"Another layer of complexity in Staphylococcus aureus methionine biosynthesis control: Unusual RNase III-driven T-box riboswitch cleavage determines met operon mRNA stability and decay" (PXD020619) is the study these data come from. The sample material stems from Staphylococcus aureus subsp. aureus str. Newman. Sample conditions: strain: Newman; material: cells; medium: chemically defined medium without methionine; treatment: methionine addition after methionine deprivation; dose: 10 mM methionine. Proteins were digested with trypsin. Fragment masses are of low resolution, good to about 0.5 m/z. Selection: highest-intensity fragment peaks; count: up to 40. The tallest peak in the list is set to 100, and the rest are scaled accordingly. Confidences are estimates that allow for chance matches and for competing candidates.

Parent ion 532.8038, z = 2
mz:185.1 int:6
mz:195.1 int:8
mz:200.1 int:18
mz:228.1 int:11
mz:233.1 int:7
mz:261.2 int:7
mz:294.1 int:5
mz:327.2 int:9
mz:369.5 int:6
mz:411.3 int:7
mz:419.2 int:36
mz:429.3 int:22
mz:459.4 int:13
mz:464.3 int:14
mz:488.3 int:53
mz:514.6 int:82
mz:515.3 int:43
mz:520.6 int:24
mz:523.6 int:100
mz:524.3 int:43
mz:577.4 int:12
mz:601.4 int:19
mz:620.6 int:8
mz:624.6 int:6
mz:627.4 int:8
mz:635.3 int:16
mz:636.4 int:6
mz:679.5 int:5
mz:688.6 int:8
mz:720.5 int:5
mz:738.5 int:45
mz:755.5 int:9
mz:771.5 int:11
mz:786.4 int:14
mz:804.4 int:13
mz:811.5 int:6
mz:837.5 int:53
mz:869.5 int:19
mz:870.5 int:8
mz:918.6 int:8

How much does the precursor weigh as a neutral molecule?
With 1.00728 as the proton mass, (m/z − 1.00728) × 2 = 1063.593 Da.

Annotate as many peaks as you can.
294.1: y2 | 488.3: y4 | 601.4: y5 | 738.5: y6 | 837.5: y7 | 419.2: y7^2+ | 228.1: b2 | 327.2: b3 | 464.3: b4 | 577.4: b5 | 771.5: b7 | 918.6: b8 | 720.5: y6-18 | 200.1: a2 | 523.6: p-18^2+

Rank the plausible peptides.
NIVHIGHFK
Confidence in the match: near certain, 99%

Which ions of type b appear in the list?
b2, b3, b4, b5, b7 and b8.

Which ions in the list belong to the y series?
y2, y4, y5, y6 and y7.